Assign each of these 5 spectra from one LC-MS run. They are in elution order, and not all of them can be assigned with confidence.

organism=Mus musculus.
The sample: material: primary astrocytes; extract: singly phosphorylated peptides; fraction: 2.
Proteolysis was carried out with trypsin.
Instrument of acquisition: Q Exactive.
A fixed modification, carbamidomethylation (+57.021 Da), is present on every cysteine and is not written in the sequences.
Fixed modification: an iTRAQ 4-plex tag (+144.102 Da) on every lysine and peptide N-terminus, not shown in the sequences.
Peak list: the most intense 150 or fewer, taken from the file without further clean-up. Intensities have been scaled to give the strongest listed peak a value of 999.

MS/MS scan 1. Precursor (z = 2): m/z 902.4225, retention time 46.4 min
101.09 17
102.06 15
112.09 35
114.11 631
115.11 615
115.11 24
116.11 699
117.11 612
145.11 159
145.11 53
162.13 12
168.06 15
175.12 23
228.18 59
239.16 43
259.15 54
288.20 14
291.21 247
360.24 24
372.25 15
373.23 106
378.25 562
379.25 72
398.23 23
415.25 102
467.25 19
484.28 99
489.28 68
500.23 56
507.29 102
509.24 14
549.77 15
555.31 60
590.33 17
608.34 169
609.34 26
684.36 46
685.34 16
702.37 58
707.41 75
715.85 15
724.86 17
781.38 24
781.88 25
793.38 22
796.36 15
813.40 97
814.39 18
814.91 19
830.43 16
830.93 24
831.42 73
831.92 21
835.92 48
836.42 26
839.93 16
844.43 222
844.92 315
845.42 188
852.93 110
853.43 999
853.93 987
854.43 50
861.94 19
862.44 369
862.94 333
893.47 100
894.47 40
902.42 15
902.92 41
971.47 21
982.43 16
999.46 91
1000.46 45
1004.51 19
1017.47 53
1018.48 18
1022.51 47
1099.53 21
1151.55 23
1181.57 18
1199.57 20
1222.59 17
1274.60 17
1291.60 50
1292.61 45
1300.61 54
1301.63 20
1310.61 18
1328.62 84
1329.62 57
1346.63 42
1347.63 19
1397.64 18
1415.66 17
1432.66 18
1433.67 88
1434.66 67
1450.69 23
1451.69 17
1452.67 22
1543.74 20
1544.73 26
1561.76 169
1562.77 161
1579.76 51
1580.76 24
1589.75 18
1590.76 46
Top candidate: NRS(ph)AEEGEVTESK
Assignment confidence: secure, 99%
Protein: 182 kDa tankyrase-1-binding protein (Tnks1bp1, P58871)
Protein positions: 1655-1667
Observed mass: 1802.830 Da
Matched peaks: {"102.06": "imm E", "112.09": "imm R-NH3", "114.11": "reporter ion", "115.11": "reporter ion", "115.11": "reporter ion", "116.11": "reporter ion", "117.11": "reporter ion", "145.11": "whole tag", "259.15": "b1+", "291.21": "y1+", "360.24": "y2-H2O+", "378.25": "y2+", "379.25": "y2+ 13C", "398.23": "b2-NH3+", "415.25": "b2+", "484.28": "b3-H3PO4+", "489.28": "y3-H2O+", "500.23": "b8-H3PO4++", "507.29": "y3+", "549.77": "b9-H3PO4++", "555.31": "b4-H3PO4+", "590.33": "y4-H2O+", "608.34": "y4+", "609.34": "y4+ 13C", "684.36": "b5-H3PO4+", "707.41": "y5+", "813.40": "b6-H3PO4+", "853.43": "prec-H3PO4++", "853.93": "prec-H3PO4++ 13C", "893.47": "y7+", "894.47": "y7+ 13C", "902.42": "prec++", "999.46": "b8-H3PO4+", "1000.46": "b8-H3PO4+ 13C", "1004.51": "y8-H2O+", "1022.51": "y8+", "1151.55": "y9+", "1199.57": "b10-H3PO4+", "1222.59": "y10+", "1291.60": "y11-H3PO4+", "1292.61": "y11-H3PO4+ 13C", "1328.62": "b11-H3PO4+", "1329.62": "b11-H3PO4+ 13C", "1415.66": "b12-H3PO4+"}

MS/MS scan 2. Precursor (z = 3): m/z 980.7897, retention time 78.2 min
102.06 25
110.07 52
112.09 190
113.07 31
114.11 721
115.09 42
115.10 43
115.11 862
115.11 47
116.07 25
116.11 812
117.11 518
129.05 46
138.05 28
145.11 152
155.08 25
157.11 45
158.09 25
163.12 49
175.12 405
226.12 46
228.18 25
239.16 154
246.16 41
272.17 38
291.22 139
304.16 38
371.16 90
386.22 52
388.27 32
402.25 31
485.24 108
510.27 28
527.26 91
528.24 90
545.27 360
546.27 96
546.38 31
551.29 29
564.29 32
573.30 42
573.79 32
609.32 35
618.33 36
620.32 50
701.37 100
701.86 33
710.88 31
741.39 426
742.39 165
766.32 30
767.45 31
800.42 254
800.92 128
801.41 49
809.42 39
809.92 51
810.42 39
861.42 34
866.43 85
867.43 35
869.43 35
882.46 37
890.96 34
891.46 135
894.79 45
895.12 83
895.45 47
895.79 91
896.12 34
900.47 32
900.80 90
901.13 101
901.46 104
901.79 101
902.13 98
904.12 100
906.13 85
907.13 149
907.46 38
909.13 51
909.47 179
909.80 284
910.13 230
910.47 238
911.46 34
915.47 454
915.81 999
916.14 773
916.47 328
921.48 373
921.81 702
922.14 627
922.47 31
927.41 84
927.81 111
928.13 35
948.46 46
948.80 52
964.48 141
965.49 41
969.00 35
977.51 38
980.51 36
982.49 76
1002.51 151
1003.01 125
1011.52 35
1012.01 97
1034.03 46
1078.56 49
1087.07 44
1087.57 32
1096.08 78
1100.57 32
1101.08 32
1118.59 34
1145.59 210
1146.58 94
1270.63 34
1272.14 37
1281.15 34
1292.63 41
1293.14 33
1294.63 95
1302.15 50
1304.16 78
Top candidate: TGTFSPQRGS(ph)PTPSPRPGS(ph)PVPGSER
Assignment confidence: favoured, 70%
Alternative assignments: TGTFSPQRGS(ph)PTPS(ph)PRPGSPVPGSER (outside chance, 10%); TGTFS(ph)PQRGSPTPSPRPGS(ph)PVPGSER (outside chance, 5%)
Protein: GAS2-like protein 1 (Gas2l1, Q8JZP9)
Protein positions: 288-313
Observed mass: 2939.347 Da
Matched peaks, assuming the first: {"102.06": "imm E", "112.09": "imm R-NH3", "114.11": "reporter ion", "115.10": "reporter ion", "115.11": "reporter ion", "115.11": "reporter ion", "116.11": "reporter ion", "117.11": "reporter ion", "145.11": "whole tag", "157.11": "y1-H2O+", "158.09": "y1-NH3+", "175.12": "y1+", "246.16": "b1+", "304.16": "y2+", "371.16": "internal PGSE", "386.22": "b3-H2O+", "510.27": "b8++", "527.26": "y5-H2O+", "528.24": "y5-NH3+", "545.27": "y5+", "546.27": "y5+ 13C", "551.29": "b4+", "573.30": "b10-H3PO4++", "573.79": "b10-H3PO4++ 13C", "609.32": "y12-H3PO4++", "620.32": "b5-H2O+", "701.37": "y14-H3PO4++", "701.86": "y14-H3PO4++ 13C", "741.39": "y7+", "742.39": "y7+ 13C", "800.42": "y16-H3PO4++", "800.92": "y16-H3PO4++ 13C", "801.41": "y16-H3PO4++ 13C2", "890.96": "b16-H3PO4++", "964.48": "y10-H3PO4+", "965.49": "y10-H3PO4+ 13C", "1002.51": "b8-NH3+", "1145.59": "b10-H3PO4+", "1146.58": "b10-H3PO4+ 13C"}

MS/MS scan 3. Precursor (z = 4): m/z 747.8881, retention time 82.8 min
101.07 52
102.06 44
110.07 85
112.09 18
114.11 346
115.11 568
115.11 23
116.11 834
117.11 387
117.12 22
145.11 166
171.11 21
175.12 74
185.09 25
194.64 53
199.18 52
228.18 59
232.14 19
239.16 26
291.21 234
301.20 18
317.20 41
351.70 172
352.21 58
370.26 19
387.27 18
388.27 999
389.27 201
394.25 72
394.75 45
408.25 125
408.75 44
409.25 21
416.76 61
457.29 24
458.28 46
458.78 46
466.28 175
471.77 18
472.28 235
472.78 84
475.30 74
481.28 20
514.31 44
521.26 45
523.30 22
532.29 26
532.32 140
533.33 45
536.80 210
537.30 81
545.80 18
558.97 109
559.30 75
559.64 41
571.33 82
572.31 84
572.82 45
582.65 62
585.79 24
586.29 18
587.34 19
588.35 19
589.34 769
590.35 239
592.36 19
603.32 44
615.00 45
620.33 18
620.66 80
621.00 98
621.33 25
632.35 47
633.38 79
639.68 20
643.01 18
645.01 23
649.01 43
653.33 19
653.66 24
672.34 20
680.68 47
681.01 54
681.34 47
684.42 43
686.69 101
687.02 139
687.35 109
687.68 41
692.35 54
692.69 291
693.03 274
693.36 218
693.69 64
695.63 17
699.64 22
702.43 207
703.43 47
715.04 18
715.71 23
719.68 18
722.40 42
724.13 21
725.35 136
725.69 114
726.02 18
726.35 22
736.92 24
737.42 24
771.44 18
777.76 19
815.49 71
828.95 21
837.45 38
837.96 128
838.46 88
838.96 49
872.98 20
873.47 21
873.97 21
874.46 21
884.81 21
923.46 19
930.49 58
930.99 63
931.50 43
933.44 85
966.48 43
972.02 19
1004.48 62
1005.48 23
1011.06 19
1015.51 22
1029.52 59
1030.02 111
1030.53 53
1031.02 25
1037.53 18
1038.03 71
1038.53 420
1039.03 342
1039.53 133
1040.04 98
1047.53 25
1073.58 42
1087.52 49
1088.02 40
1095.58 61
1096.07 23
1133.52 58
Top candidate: SKES(ph)LQEAGKSDANTDLIGGSPK
Assignment confidence: secure, 99%
Protein: Monocarboxylate transporter 1 (Slc16a1, P53986)
Protein positions: 210-232
Observed mass: 2987.523 Da
Matched peaks: {"101.07": "imm Q", "102.06": "imm E", "114.11": "reporter ion", "115.11": "reporter ion", "115.11": "reporter ion", "116.11": "reporter ion", "117.11": "reporter ion", "117.12": "reporter ion", "145.11": "whole tag", "171.11": "internal IG", "185.09": "internal SP", "194.64": "y2++", "232.14": "b1+", "291.21": "y1+", "317.20": "b3++", "351.70": "b4-H3PO4++", "352.21": "b4-H3PO4++ 13C", "370.26": "y2-H2O+", "388.27": "y2+", "389.27": "y2+ 13C", "408.25": "b5-H3PO4++", "408.75": "b5-H3PO4++ 13C", "409.25": "b5-H3PO4++ 13C2", "457.29": "y3-H2O+", "472.28": "b6-H3PO4++", "472.78": "b6-H3PO4++ 13C", "475.30": "y3+", "514.31": "y4-H2O+", "521.26": "b6++", "532.29": "internal GKSD", "532.32": "y4+", "533.33": "y4+ 13C", "536.80": "b7-H3PO4++", "537.30": "b7-H3PO4++ 13C", "571.33": "y5-H2O+", "572.31": "y5-NH3+", "585.79": "b7++", "586.29": "b7++ 13C", "589.34": "y5+", "590.35": "y5+ 13C", "633.38": "b3+", "653.33": "b14+++", "653.66": "b14+++ 13C", "684.42": "y6-H2O+", "702.43": "y6+", "703.43": "y6+ 13C", "725.35": "b16+++", "725.69": "b16+++ 13C", "726.02": "b16+++ 13C2", "726.35": "b16+++ 13C3", "736.92": "b10-H3PO4++", "737.42": "b10-H3PO4++ 13C", "815.49": "b5-H3PO4+", "837.45": "y14-NH3++", "837.96": "b12-H3PO4++", "838.46": "b12-H3PO4++ 13C", "838.96": "b12-H3PO4++ 13C2", "930.49": "b14-H3PO4++", "930.99": "b14-H3PO4++ 13C", "931.50": "b14-H3PO4++ 13C2", "1087.52": "b16++", "1088.02": "b16++ 13C"}

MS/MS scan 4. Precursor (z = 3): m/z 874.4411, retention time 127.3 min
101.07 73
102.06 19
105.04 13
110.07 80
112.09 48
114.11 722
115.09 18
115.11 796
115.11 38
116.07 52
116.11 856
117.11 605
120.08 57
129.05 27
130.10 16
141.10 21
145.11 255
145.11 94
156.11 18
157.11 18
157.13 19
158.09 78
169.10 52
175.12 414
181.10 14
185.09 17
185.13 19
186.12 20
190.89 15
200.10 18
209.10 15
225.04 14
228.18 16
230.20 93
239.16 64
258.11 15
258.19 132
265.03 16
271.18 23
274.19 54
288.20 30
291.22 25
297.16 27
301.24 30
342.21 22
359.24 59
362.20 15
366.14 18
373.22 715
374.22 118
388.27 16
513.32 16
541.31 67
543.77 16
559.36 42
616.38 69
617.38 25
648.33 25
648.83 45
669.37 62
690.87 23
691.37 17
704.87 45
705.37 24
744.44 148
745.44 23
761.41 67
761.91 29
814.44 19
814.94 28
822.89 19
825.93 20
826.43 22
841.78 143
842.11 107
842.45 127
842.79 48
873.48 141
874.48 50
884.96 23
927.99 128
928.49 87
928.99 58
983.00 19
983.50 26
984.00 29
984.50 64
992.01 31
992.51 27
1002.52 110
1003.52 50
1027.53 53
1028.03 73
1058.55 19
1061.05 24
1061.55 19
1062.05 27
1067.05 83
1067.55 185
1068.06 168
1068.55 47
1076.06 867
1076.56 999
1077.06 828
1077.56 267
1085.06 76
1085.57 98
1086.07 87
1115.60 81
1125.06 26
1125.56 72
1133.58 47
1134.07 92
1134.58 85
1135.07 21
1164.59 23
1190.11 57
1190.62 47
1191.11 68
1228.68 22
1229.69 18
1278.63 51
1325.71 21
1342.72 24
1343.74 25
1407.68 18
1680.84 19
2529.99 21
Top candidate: LDPAQS(ph)ASRENLLEEQGSIALR
Assignment confidence: favoured, 65%
Alternative assignments: LDPAQSAS(ph)RENLLEEQGSIALR (outside chance, 35%)
Protein: Spectrin alpha chain, non-erythrocytic 1 (Sptan1, P16546)
Protein positions: 1024-1045
Observed mass: 2620.301 Da
Matched peaks, assuming the first: {"101.07": "imm Q", "102.06": "imm E", "112.09": "imm R-NH3", "114.11": "reporter ion", "115.11": "reporter ion", "115.11": "reporter ion", "116.11": "reporter ion", "117.11": "reporter ion", "141.10": "internal PA-CO", "145.11": "whole tag", "157.11": "y1-H2O+", "157.13": "internal IA-CO", "158.09": "y1-NH3+", "169.10": "internal PA", "175.12": "y1+", "185.13": "internal IA", "200.10": "internal AQ", "230.20": "a1+", "258.11": "internal EQ", "258.19": "b1+", "271.18": "y2-NH3+", "288.20": "y2+", "297.16": "internal PAQ", "342.21": "y3-NH3+", "359.24": "y3+", "373.22": "b2+", "374.22": "b2+ 13C", "513.32": "a4+", "541.31": "b4+", "559.36": "y5+", "616.38": "y6+", "617.38": "y6+ 13C", "648.33": "b11-H3PO4++", "669.37": "b5+", "704.87": "b12-H3PO4++", "705.37": "b12-H3PO4++ 13C", "744.44": "y7+", "745.44": "y7+ 13C", "761.41": "b13-H3PO4++", "761.91": "b13-H3PO4++ 13C", "814.44": "y14++", "814.94": "y14++ 13C", "825.93": "b14-H3PO4++", "826.43": "b14-H3PO4++ 13C", "841.78": "prec-H3PO4+++", "842.11": "prec-H3PO4+++ 13C", "842.45": "prec-H3PO4+++ 13C2", "842.79": "prec-H3PO4+++ 13C3", "884.96": "y16-NH3++", "927.99": "y17-H3PO4++", "928.49": "y17-H3PO4++ 13C", "928.99": "y17-H3PO4++ 13C2", "983.00": "b17-H3PO4++", "983.50": "b17-H3PO4++ 13C", "984.00": "b17-H3PO4++ 13C2", "984.50": "y9-H2O+", "992.01": "y18-H3PO4++", "1002.52": "y9+", "1003.52": "y9+ 13C", "1027.53": "y19-H3PO4++", "1028.03": "y19-H3PO4++ 13C", "1076.06": "y20-H3PO4++", "1076.56": "y20-H3PO4++ 13C", "1077.06": "y20-H3PO4++ 13C2", "1077.56": "y20-H3PO4++ 13C3", "1115.60": "y10+", "1125.06": "y20++", "1133.58": "y21-H3PO4++", "1134.07": "y21-H3PO4++ 13C", "1134.58": "y21-H3PO4++ 13C2", "1135.07": "y21-H3PO4++ 13C3", "1228.68": "y11+", "1229.69": "y11+ 13C", "1325.71": "y12-NH3+"}

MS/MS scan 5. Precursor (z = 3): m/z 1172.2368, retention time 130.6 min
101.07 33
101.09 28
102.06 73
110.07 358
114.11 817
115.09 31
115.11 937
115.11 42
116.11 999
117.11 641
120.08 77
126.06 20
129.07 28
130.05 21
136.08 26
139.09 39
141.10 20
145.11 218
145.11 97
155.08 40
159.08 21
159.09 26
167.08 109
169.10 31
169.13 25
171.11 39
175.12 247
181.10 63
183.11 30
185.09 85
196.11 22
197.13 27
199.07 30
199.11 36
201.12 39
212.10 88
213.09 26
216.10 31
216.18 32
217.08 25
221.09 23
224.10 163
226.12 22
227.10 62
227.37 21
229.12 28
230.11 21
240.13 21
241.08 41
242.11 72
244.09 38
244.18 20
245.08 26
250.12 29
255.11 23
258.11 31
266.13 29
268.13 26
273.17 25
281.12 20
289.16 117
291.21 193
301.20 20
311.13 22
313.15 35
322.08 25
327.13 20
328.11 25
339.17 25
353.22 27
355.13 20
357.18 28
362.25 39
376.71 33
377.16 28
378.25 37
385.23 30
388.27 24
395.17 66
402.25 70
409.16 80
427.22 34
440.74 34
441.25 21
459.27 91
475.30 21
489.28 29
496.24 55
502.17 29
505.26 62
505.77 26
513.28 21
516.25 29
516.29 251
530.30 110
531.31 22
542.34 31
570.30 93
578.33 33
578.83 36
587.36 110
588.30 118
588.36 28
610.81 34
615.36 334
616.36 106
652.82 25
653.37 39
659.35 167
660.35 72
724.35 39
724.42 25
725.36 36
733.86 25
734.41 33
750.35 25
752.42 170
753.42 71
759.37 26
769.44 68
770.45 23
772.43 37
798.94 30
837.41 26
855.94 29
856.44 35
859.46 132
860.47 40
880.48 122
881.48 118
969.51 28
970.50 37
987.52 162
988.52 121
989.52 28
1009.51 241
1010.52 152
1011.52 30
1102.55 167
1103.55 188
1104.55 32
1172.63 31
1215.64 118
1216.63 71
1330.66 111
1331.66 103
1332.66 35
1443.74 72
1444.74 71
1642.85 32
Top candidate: VTNGVHQEPNTGSSPGS(ph)PTLDIDQSIEQLNR
Assignment confidence: outside chance, 30%
Alternative assignments: VTNGVHQEPNTGS(ph)SPGSPTLDIDQSIEQLNR (outside chance, 15%); VTNGVHQEPNTGSSPGSPT(ph)LDIDQSIEQLNR (outside chance, 15%); VTNGVHQEPNTGSS(ph)PGSPTLDIDQSIEQLNR (outside chance, 15%)
Observed mass: 3513.689 Da
Matched peaks, assuming the first: {"101.07": "imm Q", "102.06": "imm E", "110.07": "imm H", "114.11": "reporter ion", "115.11": "reporter ion", "115.11": "reporter ion", "116.11": "reporter ion", "117.11": "reporter ion", "145.11": "whole tag", "155.08": "internal PG", "159.08": "internal TG", "167.08": "internal SP-H2O", "171.11": "internal PT-CO", "175.12": "y1+", "181.10": "internal PT-H2O", "183.11": "internal SI-H2O", "185.09": "internal SP", "199.11": "internal PT", "201.12": "internal SI", "212.10": "internal PN", "216.10": "internal TN", "216.18": "a1+", "224.10": "internal SPG-H2O", "227.10": "internal EP", "229.12": "internal LD", "230.11": "internal QE-CO", "242.11": "internal SPG", "244.09": "internal DQ", "244.18": "b1+", "258.11": "internal QE", "266.13": "internal HQ", "289.16": "y2+", "313.15": "internal PNT", "322.08": "internal PGS(ph)", "357.18": "internal IDQ", "376.71": "b6++", "377.16": "internal HQE-H2O", "395.17": "internal HQE", "402.25": "y3+", "427.22": "internal PTLD", "440.74": "b7++", "441.25": "b3-H2O+", "459.27": "b3+", "505.26": "b8++", "505.77": "b8++ 13C", "513.28": "y4-NH3+", "516.29": "b4+", "530.30": "y4+", "531.31": "y4+ 13C", "587.36": "a5+", "588.36": "a5+ 13C", "610.81": "b10++", "615.36": "b5+", "616.36": "b5+ 13C", "652.82": "b11-NH3++", "659.35": "y5+", "660.35": "y5+ 13C", "724.35": "b13-H2O++", "734.41": "b6-H2O+", "752.42": "b6+", "753.42": "b6+ 13C", "772.43": "y6+", "855.94": "y15-H3PO4++", "856.44": "y15-H3PO4++ 13C", "859.46": "y7+", "860.47": "y7+ 13C", "880.48": "b7+", "881.48": "b7+ 13C", "969.51": "y8-H2O+", "970.50": "y8-NH3+", "987.52": "y8+", "988.52": "y8+ 13C", "989.52": "y8+ 13C2", "1009.51": "b8+", "1010.52": "b8+ 13C", "1011.52": "b8+ 13C2", "1102.55": "y9+", "1103.55": "y9+ 13C", "1104.55": "y9+ 13C2", "1215.64": "y10+", "1216.63": "y10+ 13C", "1330.66": "y11+", "1331.66": "y11+ 13C", "1332.66": "y11+ 13C2", "1443.74": "y12+", "1444.74": "y12+ 13C"}